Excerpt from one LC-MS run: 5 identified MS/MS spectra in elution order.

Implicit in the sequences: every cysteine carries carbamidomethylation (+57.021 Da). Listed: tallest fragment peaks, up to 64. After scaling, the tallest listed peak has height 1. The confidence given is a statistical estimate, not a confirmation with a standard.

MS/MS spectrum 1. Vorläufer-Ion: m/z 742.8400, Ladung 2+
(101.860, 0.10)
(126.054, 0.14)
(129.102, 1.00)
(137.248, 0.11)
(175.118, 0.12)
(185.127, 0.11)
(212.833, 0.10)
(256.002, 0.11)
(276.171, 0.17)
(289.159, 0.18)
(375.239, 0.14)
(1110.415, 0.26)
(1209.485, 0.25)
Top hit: FKVGEEFDEDNR [0.90]
Bond coverage: 4 of 11; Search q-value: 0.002; Source protein: Retinoid-binding protein 7 (RBP7, Q96R05); Protein's organism: Homo sapiens
Peak assignments: 175.118 [y(1)] | 289.159 [y(2)] | 1110.415 [y(9)] | 1209.485 [y(10)] | 276.171 [b(2)] | 375.239 [b(3)]

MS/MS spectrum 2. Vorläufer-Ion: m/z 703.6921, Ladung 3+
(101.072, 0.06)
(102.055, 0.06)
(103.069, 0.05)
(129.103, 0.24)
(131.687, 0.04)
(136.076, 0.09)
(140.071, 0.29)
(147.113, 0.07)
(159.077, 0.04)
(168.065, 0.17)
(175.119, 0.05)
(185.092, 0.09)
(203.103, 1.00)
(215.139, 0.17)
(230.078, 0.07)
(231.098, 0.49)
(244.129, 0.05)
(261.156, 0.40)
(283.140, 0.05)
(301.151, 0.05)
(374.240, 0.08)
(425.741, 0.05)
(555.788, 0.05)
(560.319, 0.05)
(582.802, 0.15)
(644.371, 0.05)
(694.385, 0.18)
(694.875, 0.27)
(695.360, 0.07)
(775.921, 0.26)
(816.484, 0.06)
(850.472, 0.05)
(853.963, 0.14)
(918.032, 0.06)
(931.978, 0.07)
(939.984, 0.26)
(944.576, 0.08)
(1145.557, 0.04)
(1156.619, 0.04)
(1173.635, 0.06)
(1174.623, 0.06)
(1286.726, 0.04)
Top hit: TEGDGVYTLNDKKQWINK [0.99]
Bond coverage: 12 of 17; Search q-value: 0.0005
Peak assignments: 147.113 [y(1)] | 261.156 [y(2)] | 374.240 [y(3)] | 560.319 [y(4)] | 816.484 [y(6)] | 944.576 [y(7)] | 1173.635 [y(9)] | 1286.726 [y(10)] | 694.385 [y(11) 2+] | 775.921 [y(12) 2+] | 853.963 [y(14) 2+] | 939.984 [y(16) 2+] | 231.098 [b(2)] | 129.103 [y(1)-H2O] | 244.129 [y(2)-NH3] | 1156.619 [y(9)-NH3] | 203.103 [a(2)] | 215.139 [internal-TL] | 230.078 [internal-ND] | 101.072 [immonium Q] | 102.055 [immonium E] | 136.076 [immonium Y]

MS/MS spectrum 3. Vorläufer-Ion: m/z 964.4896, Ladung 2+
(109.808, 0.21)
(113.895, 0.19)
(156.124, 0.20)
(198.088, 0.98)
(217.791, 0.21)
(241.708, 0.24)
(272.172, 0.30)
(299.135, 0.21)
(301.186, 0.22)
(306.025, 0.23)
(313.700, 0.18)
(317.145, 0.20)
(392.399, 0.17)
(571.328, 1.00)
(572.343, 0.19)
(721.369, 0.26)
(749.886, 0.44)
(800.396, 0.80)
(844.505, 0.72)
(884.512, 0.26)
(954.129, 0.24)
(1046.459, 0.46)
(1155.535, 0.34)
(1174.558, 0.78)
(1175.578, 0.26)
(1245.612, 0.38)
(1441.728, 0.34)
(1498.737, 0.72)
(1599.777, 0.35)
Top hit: GSAITGPVAKECADLWPR [0.90]
Bond coverage: 8 of 17; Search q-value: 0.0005; Source protein: Large ribosomal subunit protein uL14 (RPL23, P62829); Protein's organism: Homo sapiens
Peak assignments: 272.172 [y(2)] | 571.328 [y(4)] | 1046.459 [y(8)] | 1174.558 [y(9)] | 1245.612 [y(10)] | 1441.728 [y(12)] | 721.369 [y(12) 2+] | 1498.737 [y(13)] | 749.886 [y(13) 2+] | 1599.777 [y(14)] | 800.396 [y(14) 2+] | 198.088 [b(3)-H2O]

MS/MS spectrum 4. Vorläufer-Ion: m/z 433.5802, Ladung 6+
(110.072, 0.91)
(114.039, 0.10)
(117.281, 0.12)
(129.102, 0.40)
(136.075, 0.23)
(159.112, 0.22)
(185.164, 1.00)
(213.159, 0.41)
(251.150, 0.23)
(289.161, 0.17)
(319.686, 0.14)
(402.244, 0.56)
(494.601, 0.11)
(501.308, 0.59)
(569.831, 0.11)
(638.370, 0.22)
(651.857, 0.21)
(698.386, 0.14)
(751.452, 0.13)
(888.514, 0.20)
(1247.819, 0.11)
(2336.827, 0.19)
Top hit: LVINDGKLGAQSVYHLHIHVLGGR [0.90]
Bond coverage: 8 of 23; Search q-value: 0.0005; Source protein: Adenosine 5'-monophosphoramidase HINT2 (HINT2, Q9BX68); Protein's organism: Homo sapiens
Peak assignments: 289.161 [y(3)] | 402.244 [y(4)] | 501.308 [y(5)] | 638.370 [y(6)] | 319.686 [y(6) 2+] | 751.452 [y(7)] | 888.514 [y(8)] | 569.831 [y(10) 2+] | 213.159 [b(2)] | 185.164 [a(2)] | 251.150 [internal-HL] | 110.072 [immonium H] | 136.075 [immonium Y]

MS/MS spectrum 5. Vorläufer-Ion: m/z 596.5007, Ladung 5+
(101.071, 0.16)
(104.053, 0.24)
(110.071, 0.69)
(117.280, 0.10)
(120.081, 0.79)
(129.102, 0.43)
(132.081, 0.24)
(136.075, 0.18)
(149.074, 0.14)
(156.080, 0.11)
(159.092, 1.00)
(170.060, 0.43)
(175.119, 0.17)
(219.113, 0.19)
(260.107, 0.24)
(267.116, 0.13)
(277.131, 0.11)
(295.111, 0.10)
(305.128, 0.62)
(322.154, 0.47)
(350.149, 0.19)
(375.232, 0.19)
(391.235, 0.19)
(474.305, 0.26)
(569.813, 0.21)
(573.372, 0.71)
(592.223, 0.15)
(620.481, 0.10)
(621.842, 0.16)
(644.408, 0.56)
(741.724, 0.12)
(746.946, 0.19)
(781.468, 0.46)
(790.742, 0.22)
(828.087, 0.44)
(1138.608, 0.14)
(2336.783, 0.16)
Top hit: WYMQFDDDEKQKLIEEVHAVVTVR [0.90]
Bond coverage: 11 of 23; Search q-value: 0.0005; Source protein: AP-2 complex subunit sigma (AP2S1, P53680); Protein's organism: Homo sapiens
Peak assignments: 175.119 [y(1)] | 375.232 [y(3)] | 474.305 [y(4)] | 573.372 [y(5)] | 644.408 [y(6)] | 781.468 [y(7)] | 391.235 [y(7) 2+] | 1138.608 [y(10)] | 569.813 [y(10) 2+] | 746.946 [y(13) 2+] | 741.724 [y(19) 3+] | 790.742 [y(20) 3+] | 350.149 [b(2)] | 592.223 [b(4)-NH3] | 322.154 [a(2)] | 260.107 [internal-MQ] | 267.116 [internal-YM-CO] | 295.111 [internal-YM] | 101.071 [immonium Q] | 104.053 [immonium M] | 110.071 [immonium H] | 120.081 [immonium F] | 136.075 [immonium Y] | 159.092 [immonium W]

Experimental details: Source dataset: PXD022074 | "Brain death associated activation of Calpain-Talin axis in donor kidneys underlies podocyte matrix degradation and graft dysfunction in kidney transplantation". The biological material was derived from Homo sapiens. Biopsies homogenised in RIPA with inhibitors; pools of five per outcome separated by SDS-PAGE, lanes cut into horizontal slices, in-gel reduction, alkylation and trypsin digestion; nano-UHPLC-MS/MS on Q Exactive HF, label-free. Recorded for this sample: run type: fraction series; material: kidney cortex biopsy, pooled; fraction: gel slice 22. Cleaved with trypsin. Instrument used: Q Exactive HF.